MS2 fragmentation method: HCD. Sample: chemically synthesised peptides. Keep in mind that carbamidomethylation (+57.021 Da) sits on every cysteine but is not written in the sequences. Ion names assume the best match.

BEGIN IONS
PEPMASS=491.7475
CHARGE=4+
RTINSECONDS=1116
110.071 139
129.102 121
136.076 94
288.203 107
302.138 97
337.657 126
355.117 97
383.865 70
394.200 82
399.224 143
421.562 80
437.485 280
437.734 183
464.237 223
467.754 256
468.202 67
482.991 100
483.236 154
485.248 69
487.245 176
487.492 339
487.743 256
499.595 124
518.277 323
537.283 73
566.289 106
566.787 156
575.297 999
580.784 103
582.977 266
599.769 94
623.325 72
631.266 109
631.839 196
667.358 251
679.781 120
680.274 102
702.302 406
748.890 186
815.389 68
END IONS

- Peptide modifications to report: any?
  No, there is none to report.

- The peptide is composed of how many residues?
  16 residues.

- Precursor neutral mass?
  Mass (neutral) 1962.961 Da, computed as (m/z − 1.00728) × 4.

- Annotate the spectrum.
  y2 +LR 288.20
y6^2 399.22
y7^2 +H 467.75
y8^2 +T 518.28
y9^2 +N 575.30
y9^3 383.87
y10^2 +I 631.84
y10^3 421.56
y11^2 +A 667.36
y12^2 +Y 748.89
y12^3 499.60
y14^3 +HL 582.98
y14^4 437.49
b3 +GCH 355.12
b4 +L 468.20
b5 +Y 631.27
b6 +A 702.30
b7 +I 815.39
y9-18^2 566.29
y9-17^2 566.79
y10-17^2 623.33
parent-18^4 487.25
parent-17^4 487.49
int HLYA 485.25
imm(H) 110.07
imm(Y) 136.08
y14^4 isotope 437.73
parent-17^4 isotope 487.74

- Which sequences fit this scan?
  GCHLYAINTHHSRELR
Reliability: 0.99
Other contenders: none in contention